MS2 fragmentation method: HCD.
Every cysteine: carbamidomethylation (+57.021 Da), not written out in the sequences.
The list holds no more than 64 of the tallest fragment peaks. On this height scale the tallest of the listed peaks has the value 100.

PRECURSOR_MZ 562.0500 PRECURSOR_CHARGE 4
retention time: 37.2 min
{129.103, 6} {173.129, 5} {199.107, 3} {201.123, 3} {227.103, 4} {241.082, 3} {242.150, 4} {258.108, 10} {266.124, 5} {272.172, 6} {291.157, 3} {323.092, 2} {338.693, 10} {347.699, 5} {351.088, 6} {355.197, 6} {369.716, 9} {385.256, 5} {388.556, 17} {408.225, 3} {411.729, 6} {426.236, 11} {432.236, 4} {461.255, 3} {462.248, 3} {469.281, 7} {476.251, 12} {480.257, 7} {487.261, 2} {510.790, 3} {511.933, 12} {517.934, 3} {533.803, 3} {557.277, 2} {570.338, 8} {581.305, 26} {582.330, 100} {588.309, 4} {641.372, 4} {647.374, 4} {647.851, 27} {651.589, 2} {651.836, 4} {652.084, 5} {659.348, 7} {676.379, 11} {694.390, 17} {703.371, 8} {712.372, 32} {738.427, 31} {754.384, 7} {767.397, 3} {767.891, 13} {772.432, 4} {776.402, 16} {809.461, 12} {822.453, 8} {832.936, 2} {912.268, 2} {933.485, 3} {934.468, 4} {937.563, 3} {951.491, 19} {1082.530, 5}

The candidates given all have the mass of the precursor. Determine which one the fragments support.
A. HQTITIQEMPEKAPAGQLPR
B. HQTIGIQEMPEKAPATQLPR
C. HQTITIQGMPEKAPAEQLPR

Answer: A

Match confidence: confident, 99%
Labelled peaks: 582.330 -> y(11)++, 712.372 -> y(13)++, 738.427 -> y(7), 647.851 -> y(12)++, 581.305 -> b(5), 951.491 -> b(8), 694.390 -> b(6), 388.556 -> y(11)+++, 776.402 -> y(14)++, 767.891 -> y(14)-NH3++, 476.251 -> b(8)++, 809.461 -> y(8), 426.236 -> int PEKA, 676.379 -> b(6)-H2O, 258.108 -> int QE, 338.693 -> b(6)-H2O++, 369.716 -> y(7)++, 822.453 -> b(7), 570.338 -> y(5), 703.371 -> y(19)+++, 754.384 -> b(13)++, 480.257 -> b(4), 469.281 -> y(9)++, 355.197 -> int PEK, 411.729 -> b(7)++, 272.172 -> y(2), 266.124 -> b(2), 347.699 -> b(6)++, 1082.530 -> b(9), 385.256 -> y(3), 227.103 -> int PE, 641.372 -> y(6), 432.236 -> y(12)+++, 934.468 -> b(8)-NH3, 242.150 -> int IQ, 937.563 -> y(9), 291.157 -> b(5)++, 462.248 -> b(4)-H2O, 767.397 -> y(14)-H2O++, 533.803 -> y(10)++, 517.934 -> y(14)+++, 933.485 -> b(8)-H2O, 199.107 -> int PE-CO, 832.936 -> y(15)++